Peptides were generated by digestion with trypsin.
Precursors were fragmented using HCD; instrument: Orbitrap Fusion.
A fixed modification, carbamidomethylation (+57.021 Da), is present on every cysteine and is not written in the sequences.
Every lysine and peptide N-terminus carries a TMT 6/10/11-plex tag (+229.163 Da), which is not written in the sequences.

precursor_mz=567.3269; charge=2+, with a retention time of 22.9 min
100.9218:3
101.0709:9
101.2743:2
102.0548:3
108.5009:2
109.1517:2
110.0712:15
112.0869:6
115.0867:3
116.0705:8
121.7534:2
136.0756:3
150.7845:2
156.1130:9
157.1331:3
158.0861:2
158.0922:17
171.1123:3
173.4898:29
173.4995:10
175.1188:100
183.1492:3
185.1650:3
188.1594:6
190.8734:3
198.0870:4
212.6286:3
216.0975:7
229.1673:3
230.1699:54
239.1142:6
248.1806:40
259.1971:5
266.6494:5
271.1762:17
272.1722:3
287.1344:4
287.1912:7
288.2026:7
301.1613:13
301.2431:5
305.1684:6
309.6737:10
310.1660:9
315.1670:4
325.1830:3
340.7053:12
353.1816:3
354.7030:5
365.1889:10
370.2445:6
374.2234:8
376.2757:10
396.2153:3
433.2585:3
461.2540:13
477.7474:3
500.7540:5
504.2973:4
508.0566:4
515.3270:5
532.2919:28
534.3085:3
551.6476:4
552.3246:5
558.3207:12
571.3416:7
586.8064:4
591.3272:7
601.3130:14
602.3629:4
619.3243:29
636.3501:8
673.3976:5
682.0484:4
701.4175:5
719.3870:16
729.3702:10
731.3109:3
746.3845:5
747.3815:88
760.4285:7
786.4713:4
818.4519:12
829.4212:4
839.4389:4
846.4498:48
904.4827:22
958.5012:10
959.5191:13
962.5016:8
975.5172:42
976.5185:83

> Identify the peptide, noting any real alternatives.
GSSASQVLR
Match probability: 99%
Other contenders: none found

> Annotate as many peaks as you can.
101.0709: Q immonium
112.0869: R-NH3 immonium
158.0922: y1-NH3
175.1188: y1
198.0870: SQ-H2O internal
216.0975: SQ internal
230.1699: intact tag
259.1971: a1
271.1762: y2-NH3
287.1344: ASQ internal
287.1912: b1
288.2026: y2
315.1670: SQV internal
370.2445: y3-NH3
374.2234: b2
433.2585: a3
461.2540: b3
504.2973: a4
515.3270: y4
532.2919: b4
558.3207: precursor-H2O++
591.3272: a5
601.3130: b5-H2O
602.3629: y5
619.3243: b5
673.3976: y6
719.3870: a6
729.3702: b6-H2O
747.3815: b6
760.4285: y7
818.4519: a7
829.4212: b7-NH3
846.4498: b7

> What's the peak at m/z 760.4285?
That's y7 at m/z 760.4285, in other words the last 7 residues (SASQVLR), charge 1+.

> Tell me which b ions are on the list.
b1, b2, b3, b4, b5, b6 and b7.